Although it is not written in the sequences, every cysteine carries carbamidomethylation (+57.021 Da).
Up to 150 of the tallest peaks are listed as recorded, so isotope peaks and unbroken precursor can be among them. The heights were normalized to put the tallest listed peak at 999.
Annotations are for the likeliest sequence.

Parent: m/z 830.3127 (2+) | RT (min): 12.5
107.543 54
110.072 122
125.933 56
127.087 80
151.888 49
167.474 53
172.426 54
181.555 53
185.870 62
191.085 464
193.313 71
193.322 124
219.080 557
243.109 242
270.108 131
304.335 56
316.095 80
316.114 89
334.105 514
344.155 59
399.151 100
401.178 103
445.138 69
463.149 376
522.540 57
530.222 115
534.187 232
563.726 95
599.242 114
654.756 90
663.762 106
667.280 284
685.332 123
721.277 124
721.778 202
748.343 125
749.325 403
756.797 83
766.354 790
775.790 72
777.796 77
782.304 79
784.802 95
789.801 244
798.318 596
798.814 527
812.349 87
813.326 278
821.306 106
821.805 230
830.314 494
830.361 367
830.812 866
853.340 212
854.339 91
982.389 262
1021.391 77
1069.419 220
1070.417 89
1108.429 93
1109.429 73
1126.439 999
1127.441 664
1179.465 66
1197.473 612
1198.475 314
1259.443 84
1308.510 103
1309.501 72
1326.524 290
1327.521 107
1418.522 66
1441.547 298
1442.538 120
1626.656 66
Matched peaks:
- y2, 243.109
- y3, 344.155
- y4, 401.178
- y5, 530.222
- y6, 667.280
- y7, 782.304
- y8, 853.340
- y9, 982.389
- y10, 1069.419
- y11, 1126.439
- y11++, 563.726
- y12, 1197.473
- y12++, 599.242
- y13, 1326.524
- y13++, 663.762
- y14, 1441.547
- y14++, 721.277
- y15++, 756.797
- b2, 219.080
- b3, 334.105
- b4, 463.149
- b5, 534.187
- b12, 1259.443
- b15++, 777.796
- y11-H2O, 1108.429
- y12-H2O, 1179.465
- y13-H2O, 1308.510
- y13-H2O++, 654.756
- b3-CH4SO, 270.108
- b3-H2O, 316.095
- b4-CH4SO, 399.151
- b4-H2O, 445.138
- a2, 191.085
- parent-CH4SO++, 798.318
- parent-H2O++, 821.306
- parent-NH3++, 821.805
- parent++, 830.314
- int ADE, 316.114
- imm H, 110.072
- y14++ isotope, 721.778
- parent-CH4SO++ isotope, 798.814
- parent++ isotope, 830.812
- y8 isotope, 854.339
- y10 isotope, 1070.417
- y11-H2O isotope, 1109.429
- y11 isotope, 1127.441
- y12 isotope, 1198.475
- y13 isotope, 1327.521
- y14 isotope, 1442.538
Ranking:
  M[Oxidation]ADEAGSEADHEGTHS	high
Modified residues: oxidation on M1 | Formula: C63H94N20O31S | Calculated monoisotopic mass: 1658.6115 Da | From protein: Fibrinogen alpha chain (FGA, P02671) | Neutral mass: 1658.611 Da | Residues the ladder does not order: none

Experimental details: The biological material was derived from Homo sapiens. Peptide fragmentation: HCD.